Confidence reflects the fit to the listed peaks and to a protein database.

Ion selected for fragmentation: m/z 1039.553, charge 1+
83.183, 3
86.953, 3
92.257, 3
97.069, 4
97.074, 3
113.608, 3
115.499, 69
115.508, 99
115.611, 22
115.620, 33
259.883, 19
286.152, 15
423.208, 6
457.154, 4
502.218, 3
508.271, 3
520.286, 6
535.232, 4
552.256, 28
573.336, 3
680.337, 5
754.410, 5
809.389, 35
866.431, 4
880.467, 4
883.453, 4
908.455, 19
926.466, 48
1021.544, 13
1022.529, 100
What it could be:
- REHEKEVL (confidence 99%)
Modified residues: none
Elemental formula: C44H74N14O15
Intensity explained: 42%
Backbone bonds with an ion: 7 of 7
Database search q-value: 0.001
Stretches of unproven order: none
Assigned peaks:
1022.529 → p-17
809.389 → b6
552.256 → b4
908.455 → b7
286.152 → b2
1021.544 → p-18
423.208 → b3
754.410 → y6
680.337 → b5
880.467 → a7
535.232 → b4-17
866.431 → y7-17
883.453 → y7

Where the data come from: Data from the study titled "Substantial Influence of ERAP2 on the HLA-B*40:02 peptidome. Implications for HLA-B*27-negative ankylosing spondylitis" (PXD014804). The sample originates from Homo sapiens. The study asks how the aminopeptidase ERAP2 shapes the peptide repertoire presented by HLA-B*40:02, an MHC class I allele linked to ankylosing spondylitis. HLA-B*40:02-bound peptides from wild-type and CRISPR ERAP2-knockout C1R-B*40:02 transfectant cells were compared by label-free quantitative LC-MS/MS, with three independent preparations per cell line. The peptides were measured without protease digestion. Run on Q Exactive, fragmented with HCD.